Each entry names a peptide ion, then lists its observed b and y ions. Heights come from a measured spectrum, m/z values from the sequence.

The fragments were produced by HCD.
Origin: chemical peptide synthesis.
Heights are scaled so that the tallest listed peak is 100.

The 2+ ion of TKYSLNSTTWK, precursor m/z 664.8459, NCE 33
147.113;14 (y1)
230.150;77 (b2)
333.192;21 (y2)
393.213;33 (b3)
434.240;17 (y3)
448.230;1 (b8^2+)
480.245;5 (b4)
535.287;9 (y4)
550.275;2 (y9^2+)
591.793;1 (b10^2+)
593.329;4 (b5)
614.322;20 (y10^2+)
622.320;13 (y5)
707.372;1 (b6)
736.362;23 (y6)
794.404;1 (b7)
849.446;16 (y7)
895.452;1 (b8)
936.479;55 (y8)
996.500;3 (b9)
1099.542;100 (y9)
1182.579;1 (b10)
1227.637;1 (y10)

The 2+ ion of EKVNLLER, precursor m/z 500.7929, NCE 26
175.119;12 (y1)
258.145;9 (b2)
304.162;13 (y2)
357.213;20 (b3)
372.224;1 (y6^2+)
417.246;30 (y3)
436.272;24 (y7^2+)
471.256;2 (b4)
530.330;21 (y4)
584.340;2 (b5)
644.373;71 (y5)
697.424;1 (b6)
743.441;100 (y6)
826.467;2 (b7)
871.536;1 (y7)

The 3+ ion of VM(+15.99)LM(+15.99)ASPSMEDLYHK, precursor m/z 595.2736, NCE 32
147.113;19 (y1)
247.111;67 (b2)
280.663;6 (y4^2+)
284.172;63 (y2)
338.177;6 (y5^2+)
360.195;30 (b3)
402.698;5 (y6^2+)
447.235;38 (y3)
468.218;12 (y7^2+)
507.231;37 (b4)
511.734;4 (y8^2+)
560.261;65 (y9^2+)
578.268;27 (b5)
603.777;19 (y10^2+)
639.295;9 (y11^2+)
665.300;28 (b6)
675.346;54 (y5)
712.813;14 (y12^2+)
762.352;2 (b7)
769.355;16 (y13^2+)
804.389;66 (y6)
819.354;2 (b14^2+)
842.873;2 (y14^2+)
849.384;11 (b8)
935.429;45 (y7)
980.425;2 (b9)
1022.461;48 (y8)
1119.514;100 (y9)
1206.546;18 (y10)
1277.583;28 (y11)
1424.618;2 (y12)

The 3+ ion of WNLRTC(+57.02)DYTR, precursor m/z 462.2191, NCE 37
175.119;51 (y1)
276.167;15 (y2)
439.230;72 (y3)
486.222;13 (y7^2+)
542.764;36 (y8^2+)
554.257;16 (y4)
599.785;100 (y9^2+)
714.288;12 (y5)
815.335;36 (y6)

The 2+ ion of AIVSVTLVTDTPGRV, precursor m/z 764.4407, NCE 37
185.128;92 (b2)
274.187;3 (y2)
284.197;25 (b3)
331.209;2 (y3)
371.229;14 (b4)
428.262;41 (y4)
470.297;2 (b5)
529.309;100 (y5)
571.345;4 (b6)
644.336;16 (y6)
745.384;65 (y7)
844.452;62 (y8)
957.536;36 (y9)
1058.584;80 (y10)
1157.652;16 (y11)
1244.684;38 (y12)
1343.753;13 (y13)

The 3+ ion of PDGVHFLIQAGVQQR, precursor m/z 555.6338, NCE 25
175.119;11 (y1)
213.087;8 (b2)
253.622;4 (b5^2+)
265.656;4 (y4^2+)
294.167;4 (y5^2+)
303.178;9 (y2)
327.156;29 (b6^2+)
329.685;11 (y6^2+)
383.698;65 (b7^2+)
393.714;16 (y7^2+)
431.236;35 (y3)
440.240;39 (b8^2+)
450.257;8 (y8^2+)
504.269;78 (b9^2+)
506.236;16 (b5)
530.305;17 (y4)
539.788;27 (b10^2+)
568.298;14 (b11^2+)
580.333;4 (y10^2+)
587.326;100 (y5)
648.862;4 (y11^2+)
653.304;24 (b6)
658.363;96 (y6)
726.907;18 (y13^2+)
766.388;43 (b7)
784.421;19 (y14^2+)
786.422;50 (y7)
879.472;42 (b8)
899.506;17 (y8)
1007.531;8 (b9)
1012.590;5 (y9)
1135.589;4 (b11)

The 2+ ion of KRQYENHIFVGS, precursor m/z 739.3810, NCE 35
106.050;1 (y1)
163.071;1 (y2)
262.140;2 (y3)
285.203;2 (b2)
409.208;2 (y4)
410.209;1 (b6^2+)
413.262;1 (b3)
478.738;100 (b7^2+)
522.292;1 (y5)
535.281;54 (b8^2+)
576.325;1 (b4)
608.815;27 (b9^2+)
658.349;7 (b10^2+)
659.351;1 (y6)
686.860;2 (b11^2+)
705.368;4 (b5)
819.411;8 (b6)
956.470;12 (b7)
1069.554;4 (b8)
1216.622;1 (b9)

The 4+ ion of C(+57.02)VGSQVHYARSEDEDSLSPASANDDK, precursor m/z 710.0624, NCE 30
147.113;4 (y1)
260.106;15 (b2)
262.140;15 (y2)
317.128;3 (b3)
325.143;1 (y6^2+)
377.167;3 (y3)
384.677;1 (b7^2+)
404.160;1 (b4)
409.188;78 (y8^2+)
452.704;15 (y9^2+)
491.210;9 (y4)
509.246;3 (y10^2+)
532.218;4 (b5)
562.247;11 (y5)
578.578;4 (b15^3+)
607.588;11 (b16^3+)
631.287;6 (b6)
636.280;2 (y18^3+)
649.279;43 (y6)
674.294;5 (b18^3+)
687.815;3 (b12^2+)
720.316;36 (y7)
730.324;1 (b20^3+)
736.321;1 (y20^3+)
745.328;7 (b13^2+)
768.346;5 (b7)
769.344;3 (y21^3+)
809.849;5 (b14^2+)
817.369;100 (y8)
859.370;9 (b24^3+)
860.048;10 (y24^3+)
867.363;22 (b15^2+)
904.401;34 (y9)
910.879;60 (b16^2+)
931.409;4 (b8)
953.917;10 (y18^2+)
967.421;16 (b17^2+)
1002.446;21 (b9)
1010.937;14 (b18^2+)
1017.485;3 (y10)
1035.448;2 (y19^2+)
1103.978;2 (y20^2+)

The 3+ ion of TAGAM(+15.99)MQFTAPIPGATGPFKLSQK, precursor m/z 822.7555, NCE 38
147.113;32 (y1)
173.092;29 (b2)
230.114;36 (b3)
301.151;11 (b4)
362.203;16 (y3)
424.255;5 (y7^2+)
448.186;15 (b5)
452.766;5 (y8^2+)
475.287;24 (y4)
567.319;9 (y11^2+)
579.227;8 (b6)
603.382;24 (y5)
615.846;56 (y12^2+)
707.285;16 (b7)
847.504;24 (y7)
854.354;8 (b8)
904.525;35 (y8)
1005.573;25 (y9)
1076.610;11 (y10)
1133.631;17 (y11)
1230.684;100 (y12)
1440.821;9 (y14)

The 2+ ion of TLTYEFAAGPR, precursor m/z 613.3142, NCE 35
175.119;21 (y1)
215.139;67 (b2)
272.172;11 (y2)
316.187;15 (b3)
329.193;19 (y3)
400.230;25 (y4)
471.267;30 (y5)
618.336;68 (y6)
747.378;71 (y7)
910.442;62 (y8)
1011.489;100 (y9)

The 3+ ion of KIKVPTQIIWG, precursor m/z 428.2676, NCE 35
242.186;24 (b2)
262.119;83 (y2)
283.705;5 (b5^2+)
334.229;11 (b6^2+)
370.281;7 (b3)
398.258;100 (b7^2+)
454.800;73 (b8^2+)
469.350;54 (b4)
511.342;10 (b9^2+)
795.509;96 (b7)
908.593;89 (b8)
1021.677;10 (b9)

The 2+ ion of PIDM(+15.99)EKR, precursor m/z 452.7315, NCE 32
175.119;100 (y1)
211.144;13 (b2)
303.214;18 (y2)
404.205;11 (y6^2+)
694.319;96 (y5)
807.403;37 (y6)

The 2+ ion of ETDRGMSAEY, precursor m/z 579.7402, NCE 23
182.081;89 (y1)
231.098;2 (b2)
311.124;18 (y2)
382.161;5 (y3)
389.163;2 (b7^2+)
424.682;10 (b8^2+)
469.193;6 (y4)
489.203;37 (b9^2+)
502.226;2 (b4)
559.247;1 (b5)
690.288;19 (b6)
777.320;16 (b7)
813.356;1 (y7)
848.357;61 (b8)
928.383;6 (y8)
977.399;100 (b9)